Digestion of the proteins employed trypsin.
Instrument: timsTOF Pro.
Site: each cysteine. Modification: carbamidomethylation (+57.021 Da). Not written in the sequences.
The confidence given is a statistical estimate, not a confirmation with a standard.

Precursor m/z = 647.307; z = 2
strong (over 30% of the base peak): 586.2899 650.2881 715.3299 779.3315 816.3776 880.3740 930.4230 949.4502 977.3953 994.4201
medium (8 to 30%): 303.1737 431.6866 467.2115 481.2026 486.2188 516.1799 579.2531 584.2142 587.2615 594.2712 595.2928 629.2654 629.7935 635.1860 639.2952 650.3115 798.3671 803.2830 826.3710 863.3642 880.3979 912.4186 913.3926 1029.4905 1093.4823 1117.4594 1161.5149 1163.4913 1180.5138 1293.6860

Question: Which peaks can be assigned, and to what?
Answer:
994.4201  y8
650.2881  y5
930.4230  y8-CH4SO
880.3740  y7
586.2899  y5-CH4SO
779.3315  y6
977.3953  y8-NH3
816.3776  y7-CH4SO
715.3299  y6-CH4SO
303.1737  y2
1180.5138  y10
579.2531  y4
1093.4823  y9
1163.4913  y10-NH3
1029.4905  y9-CH4SO
431.6866  y7-H2O++

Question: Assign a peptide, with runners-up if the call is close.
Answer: LSVNTEAM[+15.9949]EQR 0.99